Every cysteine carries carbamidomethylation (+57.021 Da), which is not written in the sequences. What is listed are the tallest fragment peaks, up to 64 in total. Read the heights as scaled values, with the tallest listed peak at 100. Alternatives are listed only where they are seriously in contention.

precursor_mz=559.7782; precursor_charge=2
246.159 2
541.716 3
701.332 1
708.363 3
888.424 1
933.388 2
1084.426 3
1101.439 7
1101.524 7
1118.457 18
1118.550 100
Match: RMGENLWGR 45%
Neutral mass: 1117.542 Da
What each peak is:
246.159 2 (n/a)
541.716 3 (n/a)
701.332 1 (b6)
708.363 3 (n/a)
888.424 1 (n/a)
933.388 2 (n/a)
1084.426 3 (n/a)
1101.439 7 (n/a)
1101.524 7 (n/a)
1118.457 18 (n/a)
1118.550 100 (parent)

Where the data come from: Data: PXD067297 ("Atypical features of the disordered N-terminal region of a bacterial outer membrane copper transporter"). Organism(s): Caulobacter vibrioides NA1000. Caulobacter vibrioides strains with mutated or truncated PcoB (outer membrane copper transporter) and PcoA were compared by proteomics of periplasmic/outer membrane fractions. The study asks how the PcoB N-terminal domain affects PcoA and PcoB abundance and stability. Experimental condition: strain: NA1000; medium: PYE. The protein sample was treated with trypsin for digestion. MS/MS acquired on timsTOF Pro.